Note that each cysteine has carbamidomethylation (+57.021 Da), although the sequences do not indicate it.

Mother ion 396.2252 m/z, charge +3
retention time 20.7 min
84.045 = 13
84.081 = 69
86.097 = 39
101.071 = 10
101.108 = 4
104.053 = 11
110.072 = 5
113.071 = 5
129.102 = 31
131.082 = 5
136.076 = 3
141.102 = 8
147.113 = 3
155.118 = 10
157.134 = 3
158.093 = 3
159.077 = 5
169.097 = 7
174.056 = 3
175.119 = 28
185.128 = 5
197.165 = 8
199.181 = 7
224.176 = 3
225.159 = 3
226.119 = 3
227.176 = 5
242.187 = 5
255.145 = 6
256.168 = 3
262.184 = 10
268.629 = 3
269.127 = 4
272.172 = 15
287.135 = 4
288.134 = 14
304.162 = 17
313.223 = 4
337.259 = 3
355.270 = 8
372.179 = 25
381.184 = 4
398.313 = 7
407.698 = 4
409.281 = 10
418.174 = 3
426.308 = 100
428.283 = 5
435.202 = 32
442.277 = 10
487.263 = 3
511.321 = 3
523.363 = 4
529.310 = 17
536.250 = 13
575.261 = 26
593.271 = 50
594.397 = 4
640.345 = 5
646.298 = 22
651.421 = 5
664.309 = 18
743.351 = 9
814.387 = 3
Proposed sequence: KLIAPAGTMER
P(correct): 99%
Lower-ranked matches: none found
Modifications: none
Formula: C51H91N15O15S
Mass error: -0.2 ppm
Intensity explained: 80%
Observed mass: 1185.654 Da
Fragment assignments:
imm E-H2O	84.045
imm K-NH3	84.081
imm L/I	86.097
a1	101.108
imm M	104.053
internal GT-CO	131.082
internal AP-CO	141.102
internal IA-CO	157.134
y1-NH3	158.093
internal GT	159.077
internal AP	169.097
y1	175.119
internal IA	185.128
internal LI-CO	199.181
b2-H2O	224.176
b2-NH3	225.159
internal PAG	226.119
internal LI	227.176
b2	242.187
b5++	262.184
y4++	268.629
y2-NH3	287.135
y5-H2O++	288.134
y2	304.162
b3-H2O	337.259
b3	355.270
y7-H2O++	372.179
y7++	381.184
a4	398.313
y8-H2O++	407.698
b4-NH3	409.281
y3-NH3	418.174
b4	426.308
y3	435.202
b5	523.363
y4	536.250
y5-H2O	575.261
y5	593.271
b6	594.397
y6-H2O	646.298
b7	651.421
y6	664.309
y7-H2O	743.351
y8-H2O	814.387

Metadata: The specimen is from Photorhabdus laumondii. The protease used was trypsin. Spectra were acquired on Q Exactive.